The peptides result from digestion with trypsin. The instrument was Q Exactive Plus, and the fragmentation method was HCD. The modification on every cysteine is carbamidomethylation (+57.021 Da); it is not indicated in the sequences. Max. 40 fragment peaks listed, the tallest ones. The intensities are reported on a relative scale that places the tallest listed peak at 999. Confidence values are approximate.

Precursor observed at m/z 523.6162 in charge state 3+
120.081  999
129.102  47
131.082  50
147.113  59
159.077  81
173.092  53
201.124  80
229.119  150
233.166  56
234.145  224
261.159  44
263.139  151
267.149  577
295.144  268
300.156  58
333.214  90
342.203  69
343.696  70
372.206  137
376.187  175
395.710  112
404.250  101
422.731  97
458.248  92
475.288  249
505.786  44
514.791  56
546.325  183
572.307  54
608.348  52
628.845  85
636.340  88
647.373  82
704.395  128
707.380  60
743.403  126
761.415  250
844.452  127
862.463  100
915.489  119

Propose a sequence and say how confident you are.
FFLDLATGGTAAAVSK
Certainty: 99%
Close rivals: none found

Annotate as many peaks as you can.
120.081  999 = imm. F
129.102  47 = y1-H2O+
131.082  50 = TG-CO internal
147.113  59 = y1+
159.077  81 = TG internal
173.092  53 = AT internal
201.124  80 = LD-CO internal
229.119  150 = LD internal
233.166  56 = FL-CO internal
234.145  224 = y2+
261.159  44 = FL internal
263.139  151 = none
267.149  577 = a2+
295.144  268 = b2+
300.156  58 = DLA internal
333.214  90 = y3+
342.203  69 = LDL internal
343.696  70 = y8-H2O++
372.206  137 = y9-H2O++
376.187  175 = FLD internal
395.710  112 = none
404.250  101 = y4+
422.731  97 = y10-H2O++
458.248  92 = y11-H2O++
475.288  249 = y5+
505.786  44 = none
514.791  56 = y12-H2O++
546.325  183 = y6+
572.307  54 = y13-H2O++
608.348  52 = a5+
628.845  85 = y14-H2O++
636.340  88 = b5+
647.373  82 = y7+
704.395  128 = y8+
707.380  60 = b6+
743.403  126 = y9-H2O+
761.415  250 = y9+
844.452  127 = y10-H2O+
862.463  100 = y10+
915.489  119 = y11-H2O+